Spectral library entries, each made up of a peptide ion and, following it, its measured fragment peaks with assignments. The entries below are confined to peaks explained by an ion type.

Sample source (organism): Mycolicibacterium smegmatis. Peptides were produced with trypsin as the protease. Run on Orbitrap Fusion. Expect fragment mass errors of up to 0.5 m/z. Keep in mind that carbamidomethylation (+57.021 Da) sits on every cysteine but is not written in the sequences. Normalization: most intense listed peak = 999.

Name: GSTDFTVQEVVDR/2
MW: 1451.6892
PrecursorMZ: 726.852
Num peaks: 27
120.2 81 Imm-F
145.1 156 b2
175.1 473 y1
228.0 262 b3-H2O
290.2 239 y2
343.2 180 b4-H2O
361.2 115 b4
364.1 74 y6-H2O^2+
371.2 82 y3-H2O
389.3 245 y3
390.4 67 y3 13C
488.3 267 y4
490.1 80 b5-H2O
508.4 111 b5
591.2 102 b6-H2O
599.3 79 y5-H2O
617.3 364 y5
745.4 803 y6
746.4 181 y6 13C
844.5 704 y7
845.5 174 y7 13C
945.5 999 y8
946.5 247 y8 13C
1092.6 412 y9
1093.6 165 y9 13C
1207.7 187 y10
1208.6 75 y10 13C
Confidence: almost certain

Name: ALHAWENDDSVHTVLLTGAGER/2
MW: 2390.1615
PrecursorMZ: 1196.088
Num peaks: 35
175.1 246 y1
185.1 54 b2
304.2 250 y2 or b3-H2O
322.2 999 b3
361.2 116 y3
365.3 113 a4
393.2 692 b4
394.2 144 b4 13C
432.2 93 y4
489.3 194 y5
490.3 52 y5 13C
551.4 121 a5
579.3 180 b5
580.2 67 b5 13C
590.3 317 y6
591.4 60 y6 13C
703.4 256 y7
704.4 107 y7 13C
708.3 181 b6
709.4 95 b6 13C
816.5 292 y8
817.5 130 y8 13C
915.6 146 y9
937.4 61 b8
1000.3 150 y18^2+
1016.6 154 y10
1026.7 71 y19-H2O^2+
1035.8 105 y19^2+ or b20-H2O^2+
1052.6 63 b9
1104.4 279 y20^2+
1153.7 239 y11
1154.7 193 y11 13C
1252.7 55 y12
1339.8 177 y13
1340.8 110 y13 13C
Confidence: almost certain

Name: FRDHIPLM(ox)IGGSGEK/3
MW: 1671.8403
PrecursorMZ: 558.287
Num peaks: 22
130.1 275 y1-NH3
147.1 256 y1
287.2 119 b2-NH3
335.3 320 b5^2+
383.9 508 b6^2+
419.3 415 b3 or y12^3+
420.3 149 y4
440.4 436 b7^2+
477.2 122 y5
502.9 370 y10^2+
528.3 227 a4
534.3 698 y6
535.2 204 y6 13C
647.4 688 y7
648.4 143 y7 13C
669.3 999 b5
670.3 439 b5 13C
794.4 355 y8
795.3 219 y8 13C
907.5 141 y9
908.5 102 y9 13C
1004.6 118 y10
Confidence: almost certain